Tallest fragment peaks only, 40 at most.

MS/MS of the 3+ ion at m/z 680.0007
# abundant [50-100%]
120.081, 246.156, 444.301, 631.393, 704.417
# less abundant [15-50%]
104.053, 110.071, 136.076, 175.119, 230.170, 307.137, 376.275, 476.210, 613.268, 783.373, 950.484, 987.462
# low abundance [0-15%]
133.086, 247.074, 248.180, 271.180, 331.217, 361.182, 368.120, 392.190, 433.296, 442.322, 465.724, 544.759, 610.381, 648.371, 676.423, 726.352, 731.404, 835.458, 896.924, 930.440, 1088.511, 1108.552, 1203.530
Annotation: 246.156 -> y2 | 444.301 -> b2 | 704.417 -> b4 | 120.081 -> F immonium | 783.373 -> y7 | 613.268 -> y5 | 230.170 -> intact tag | 104.053 -> M immonium | 110.071 -> H immonium | 175.119 -> y1 | 136.076 -> Y immonium | 307.137 -> y5 2+ | 950.484 -> b6 | 987.462 -> y9 | 476.210 -> y4 | 835.458 -> b5 | 361.182 -> y3 | 331.217 -> b1 | 1108.552 -> b8 | 392.190 -> y7 2+ | 544.759 -> y10 2+ | 930.440 -> y8 | 368.120 -> int(HDD) | 726.352 -> y6 | 1203.530 -> y11 | 247.074 -> int(MD) | 896.924 -> b14 2+ | 1088.511 -> y10 | 676.423 -> a4 | 465.724 -> y8 2+
Candidates:
1. (+229.16)-TLPYMDTGFGLHDDAR | 0.99
Mods: a TMT 6/10/11-plex tag on the N-terminus | Theoretical neutral mass: 2036.9829 Da | Matched intensity: 77% | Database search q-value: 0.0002 | Protein's organism: Oceanidesulfovibrio marinus | Neutral mass: 2036.980 Da | Order not shown by the fragments: P3-Y4

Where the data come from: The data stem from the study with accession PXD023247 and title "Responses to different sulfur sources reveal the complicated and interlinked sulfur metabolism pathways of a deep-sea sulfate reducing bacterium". Species sampled: Oceanidesulfovibrio marinus. Experimental condition: run type: fraction series; strain: CS1; material: cells. The digesting enzyme was trypsin. The measurements used Q Exactive Plus as the mass spectrometer and HCD for fragmentation.